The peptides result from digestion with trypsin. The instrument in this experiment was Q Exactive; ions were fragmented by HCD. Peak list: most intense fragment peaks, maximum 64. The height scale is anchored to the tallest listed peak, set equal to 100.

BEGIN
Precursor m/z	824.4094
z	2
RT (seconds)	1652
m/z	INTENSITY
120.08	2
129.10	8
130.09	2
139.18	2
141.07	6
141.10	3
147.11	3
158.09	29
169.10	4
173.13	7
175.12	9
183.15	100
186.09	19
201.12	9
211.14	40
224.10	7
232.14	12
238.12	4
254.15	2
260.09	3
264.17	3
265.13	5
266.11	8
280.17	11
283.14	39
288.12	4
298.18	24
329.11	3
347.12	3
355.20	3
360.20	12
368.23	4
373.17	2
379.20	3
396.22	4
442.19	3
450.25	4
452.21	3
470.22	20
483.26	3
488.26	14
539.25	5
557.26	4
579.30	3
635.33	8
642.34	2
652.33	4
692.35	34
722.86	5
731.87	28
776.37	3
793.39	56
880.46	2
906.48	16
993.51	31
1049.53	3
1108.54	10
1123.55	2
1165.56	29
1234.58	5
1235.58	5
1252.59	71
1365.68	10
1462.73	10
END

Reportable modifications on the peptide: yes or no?
No modifications to list.

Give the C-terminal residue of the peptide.
Arginine (R)

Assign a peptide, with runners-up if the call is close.
NAPISGDSITGFQQGR, very high, 99%

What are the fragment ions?
  175.12 y1
  232.14 y2
  360.20 y3
  488.26 y4
  635.33 y5
  692.35 y6
  793.39 y7
  906.48 y8
  993.51 y9
  1108.54 y10
  1165.56 y11
  1252.59 y12
  1365.68 y13
  1462.73 y14
  731.87 y14 2+
  186.09 b2
  283.14 b3
  396.22 b4
  483.26 b5
  776.37 y7-NH3
  1234.58 y12-H2O
  722.86 y14-H2O 2+
  265.13 b3-H2O
  266.11 b3-NH3
  379.20 b4-NH3
  158.09 a2
  368.23 a4
  141.10 AP-CO internal
  169.10 AP internal
  173.13 IS-CO internal
  183.15 PI-CO internal
  201.12 IS internal
  211.14 PI internal
  260.09 SGD internal
  280.17 PIS-H2O internal
  298.18 PIS internal
  347.12 SGDS internal
  355.20 PISG internal
  373.17 ISGD internal
  470.22 PISGD internal
  557.26 PISGDS internal
  120.08 immonium F
  1235.58 y12-H2O M+1
Looks chimeric with: KVSISTTM(ox)GAGVSLDQSTLETTTK, 3+, precursor 824.42. Ions: y1 147.11, y4 450.25, y5 579.30, y8 880.46, b11 1049.53, y10 1123.55